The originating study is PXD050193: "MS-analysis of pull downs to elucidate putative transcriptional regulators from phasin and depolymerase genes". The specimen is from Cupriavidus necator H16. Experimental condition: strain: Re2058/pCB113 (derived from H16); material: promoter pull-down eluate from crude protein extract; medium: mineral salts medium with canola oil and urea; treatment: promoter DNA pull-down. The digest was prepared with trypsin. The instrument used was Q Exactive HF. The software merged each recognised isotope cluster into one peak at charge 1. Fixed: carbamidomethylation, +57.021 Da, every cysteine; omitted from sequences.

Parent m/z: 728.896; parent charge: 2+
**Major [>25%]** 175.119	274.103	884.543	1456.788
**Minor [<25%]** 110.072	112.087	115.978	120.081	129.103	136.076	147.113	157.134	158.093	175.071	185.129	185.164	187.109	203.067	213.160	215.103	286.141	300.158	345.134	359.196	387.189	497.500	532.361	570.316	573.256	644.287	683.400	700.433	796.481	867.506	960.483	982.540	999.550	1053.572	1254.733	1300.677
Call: SDALADALLQAGRR
Assignment confidence: 99%
Calculated mass: 1455.7794 Da
Intensity explained: 78%
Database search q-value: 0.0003
From protein: Probable cytosol aminopeptidase (pepA, Q0K7F5)
Position in protein: 413-426
Species: Cupriavidus necator
Order taken from the database: S1-D2, A5-D6, L9-R13
Labelled peaks: immonium R-NH3 at 112.087, int AL-CO at 157.134, y1-NH3 at 158.093, a2 at 175.071, y1 at 175.119, int AL at 185.129, b2 at 203.067, b3 at 274.103, int DAL at 300.158, a4 at 359.196, b4 at 387.189, y5-NH3 at 570.316, b6 at 573.256, b7 at 644.287, y6-NH3 at 683.400, y6 at 700.433, y7-NH3 at 796.481, y8-NH3 at 867.506, y8 at 884.543, y9-NH3 at 982.540, y10-NH3 at 1053.572, y12 at 1254.733, parent at 1456.788